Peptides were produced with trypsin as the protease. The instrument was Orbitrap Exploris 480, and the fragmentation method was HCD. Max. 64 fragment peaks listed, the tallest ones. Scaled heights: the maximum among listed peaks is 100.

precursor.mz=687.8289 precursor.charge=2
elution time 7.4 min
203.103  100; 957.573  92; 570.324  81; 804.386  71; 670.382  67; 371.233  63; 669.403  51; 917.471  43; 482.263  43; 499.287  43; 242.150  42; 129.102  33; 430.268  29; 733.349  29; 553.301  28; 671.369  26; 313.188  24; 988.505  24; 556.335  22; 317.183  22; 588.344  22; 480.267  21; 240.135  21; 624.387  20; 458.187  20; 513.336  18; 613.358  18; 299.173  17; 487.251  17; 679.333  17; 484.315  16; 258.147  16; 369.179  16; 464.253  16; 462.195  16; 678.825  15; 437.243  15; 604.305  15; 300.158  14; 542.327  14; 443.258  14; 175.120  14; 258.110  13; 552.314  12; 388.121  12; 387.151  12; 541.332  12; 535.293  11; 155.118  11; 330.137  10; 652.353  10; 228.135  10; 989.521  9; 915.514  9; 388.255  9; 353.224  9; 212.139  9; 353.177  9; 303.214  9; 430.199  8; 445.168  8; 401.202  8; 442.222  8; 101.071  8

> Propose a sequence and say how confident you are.
AGEEALAEEGDRK [99%]

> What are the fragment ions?
101.071 [a2]; 129.102 [y1-18]; 258.110 [b3]; 303.214 [y2]; 387.151 [b4]; 458.187 [b5]; 604.305 [y5]; 678.825 [parent-18^2]; 733.349 [y6]; 804.386 [y7]; 917.471 [y8]; 988.505 [y9]